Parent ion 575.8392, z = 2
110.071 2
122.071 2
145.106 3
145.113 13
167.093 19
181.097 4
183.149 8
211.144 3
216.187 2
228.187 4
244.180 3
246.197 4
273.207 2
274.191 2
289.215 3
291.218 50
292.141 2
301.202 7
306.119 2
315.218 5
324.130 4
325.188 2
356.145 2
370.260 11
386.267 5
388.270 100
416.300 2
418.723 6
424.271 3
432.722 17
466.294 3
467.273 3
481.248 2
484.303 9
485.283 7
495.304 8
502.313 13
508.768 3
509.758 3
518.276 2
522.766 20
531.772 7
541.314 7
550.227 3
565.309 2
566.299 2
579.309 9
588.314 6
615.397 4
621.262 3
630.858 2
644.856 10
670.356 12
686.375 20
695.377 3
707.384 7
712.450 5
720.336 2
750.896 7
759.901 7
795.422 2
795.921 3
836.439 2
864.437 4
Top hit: [iTRAQ4plex]-LSVPDGFK[iTRAQ4plex], 90%
Calculated monoisotopic mass: 1149.6637 Da
Neutral mass: 1149.664 Da
Residues whose order the peaks leave open: L1-V3, P4-D5, G6-F7
Peak annotations:
291.218	y1
495.304	y3
707.384	y5
695.377	b6-H2O
416.300	a3
274.191	y1-NH3

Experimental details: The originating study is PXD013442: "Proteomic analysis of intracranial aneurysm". This one is from Homo sapiens. Conditions of this sample: material: brain vessel tissue; groups in itraq mix: control and three intracranial aneurysm subgroups (pooled). The digest was prepared with trypsin. Recorded with HCD fragmentation (instrument: LTQ Orbitrap).